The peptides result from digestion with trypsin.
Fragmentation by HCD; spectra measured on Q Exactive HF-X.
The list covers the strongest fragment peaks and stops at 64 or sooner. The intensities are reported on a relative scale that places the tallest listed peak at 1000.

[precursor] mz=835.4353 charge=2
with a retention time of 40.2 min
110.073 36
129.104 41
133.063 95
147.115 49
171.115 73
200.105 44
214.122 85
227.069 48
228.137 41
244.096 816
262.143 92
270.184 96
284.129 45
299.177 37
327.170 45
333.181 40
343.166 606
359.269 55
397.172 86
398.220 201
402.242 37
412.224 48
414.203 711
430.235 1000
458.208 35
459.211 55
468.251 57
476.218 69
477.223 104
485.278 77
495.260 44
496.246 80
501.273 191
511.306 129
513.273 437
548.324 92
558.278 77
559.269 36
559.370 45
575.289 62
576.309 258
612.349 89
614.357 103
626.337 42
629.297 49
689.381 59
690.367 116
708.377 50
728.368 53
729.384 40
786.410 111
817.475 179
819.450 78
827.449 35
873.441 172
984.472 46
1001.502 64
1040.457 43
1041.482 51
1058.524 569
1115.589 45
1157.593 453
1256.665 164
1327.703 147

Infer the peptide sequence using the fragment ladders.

The neutral mass of the precursor (m/z 835.4353, 2+) is 1668.856 Da.

y series, C-terminal residue first, counted from water plus a proton (19.018):
y1 147.115: +128.097 = K
y2 262.143: +115.028 = D
y3 333.181: +71.038 = A
y4 430.235: +97.054 = P
y5 501.273: +71.038 = A
y6 614.357: +113.084 = L/I
y7 729.384: +115.027 = D
y8 786.410: +57.026 = G
y9 873.441: +87.031 = S
y10 1001.502: +128.061 = Q
y11 1058.524: +57.022 = G
y12 1157.593: +99.069 = V
y13 1256.665: +99.072 = V
y14 1327.703: +71.038 = A
End of the y ladder to MH+: 342.16 = an unresolved gap

b series read N-terminus first; origin at a proton (1.007):
b2 244.096: +243.089 = perhaps D + Q, or E + N, or G + W (order unknown)
b3 343.166: +99.070 = V
b4 414.203: +71.037 = A
b5 513.273: +99.070 = V
b6 612.349: +99.076 = V

Putting the steps together: (243.089 Da)VAVVGQSGDLAPADK. This is not a full sequence. Leu and Ile weigh the same, so both are written L.

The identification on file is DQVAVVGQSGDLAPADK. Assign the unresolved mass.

243.089 = DQ (calculated 243.086)
Total: 1668.832 Da calculated, 1668.856 Da from the precursor.

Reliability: 99%
Labelled peaks:
y1-H2O	129.104
y1	147.115
internal VA	171.115
b2-NH3	227.069
internal QV	228.137
b2	244.096
y2	262.143
internal VAV	270.184
internal PAD	284.129
internal QVA	299.177
y3	333.181
b3	343.166
b4-NH3	397.172
y4-H2O	412.224
b4	414.203
y4	430.235
a5	485.278
b5-H2O	495.260
b5-NH3	496.246
y5	501.273
b5	513.273
b6	612.349
y6	614.357
y7	729.384
y8	786.410
y9	873.441
y10-NH3	984.472
y10	1001.502
y11	1058.524
y12	1157.593
y13	1256.665
y14	1327.703